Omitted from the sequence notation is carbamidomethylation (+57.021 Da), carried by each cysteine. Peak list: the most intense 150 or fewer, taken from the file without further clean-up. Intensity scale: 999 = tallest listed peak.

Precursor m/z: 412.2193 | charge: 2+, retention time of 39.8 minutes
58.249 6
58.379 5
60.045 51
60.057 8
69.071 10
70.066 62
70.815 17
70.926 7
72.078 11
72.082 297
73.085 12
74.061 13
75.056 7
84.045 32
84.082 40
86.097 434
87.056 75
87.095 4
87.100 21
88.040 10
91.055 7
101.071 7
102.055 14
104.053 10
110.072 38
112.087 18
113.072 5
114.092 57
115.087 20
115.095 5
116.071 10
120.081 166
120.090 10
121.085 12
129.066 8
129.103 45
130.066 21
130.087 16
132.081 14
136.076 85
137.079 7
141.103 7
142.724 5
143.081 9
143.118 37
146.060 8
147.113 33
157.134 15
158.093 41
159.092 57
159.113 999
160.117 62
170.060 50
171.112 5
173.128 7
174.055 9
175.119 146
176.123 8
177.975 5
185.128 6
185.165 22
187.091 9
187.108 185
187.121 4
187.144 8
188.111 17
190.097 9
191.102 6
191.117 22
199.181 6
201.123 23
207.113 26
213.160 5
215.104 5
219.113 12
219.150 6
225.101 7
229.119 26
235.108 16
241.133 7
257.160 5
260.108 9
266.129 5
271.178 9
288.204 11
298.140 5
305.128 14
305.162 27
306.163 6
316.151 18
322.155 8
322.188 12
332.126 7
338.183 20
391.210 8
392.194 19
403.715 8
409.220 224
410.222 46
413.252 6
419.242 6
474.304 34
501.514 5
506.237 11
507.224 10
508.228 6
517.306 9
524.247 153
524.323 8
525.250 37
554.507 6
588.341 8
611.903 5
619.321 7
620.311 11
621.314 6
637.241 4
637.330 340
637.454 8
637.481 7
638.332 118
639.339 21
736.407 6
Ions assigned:
175.12 y1
322.19 y2
409.22 y3
524.25 y4
637.33 y5
736.41 y6
187.11 b2
158.09 y1-17
305.16 y2-17
391.21 y3-18
392.19 y3-17
506.24 y4-18
507.22 y4-17
619.32 y5-18
60.05 a1
159.11 a2
185.17 internal VL-28
201.12 internal LD-28
207.11 internal SF-28
213.16 internal VL
229.12 internal LD
235.11 internal SF
298.14 internal LDS-18
316.15 internal LDS
72.08 immonium V
86.10 immonium L/I
88.04 immonium D
112.09 immonium R-17
120.08 immonium F
73.09 immonium V isotope
87.10 immonium L/I isotope
121.09 immonium F isotope
160.12 a2 isotope
176.12 y1 isotope
188.11 b2 isotope
306.16 y2-17 isotope
410.22 y3 isotope
508.23 y4-17 isotope
525.25 y4 isotope
638.33 y5 isotope
639.34 y5 2nd isotope
Sequence: SVLDSFR
ID confidence: very high, 99%
PTMs: none
Calculated mass: 822.4236 Da
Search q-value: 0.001
Observed mass: 822.424 Da
Order not shown by the fragments: none

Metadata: The runs appear to be proteomic (1 µg total) injections of what may be sand samples, possibly extracted with acetic acid. They fall into two groups (e1 and e2) with three runs each. Protein digestion was performed with trypsin. Fragmented by HCD.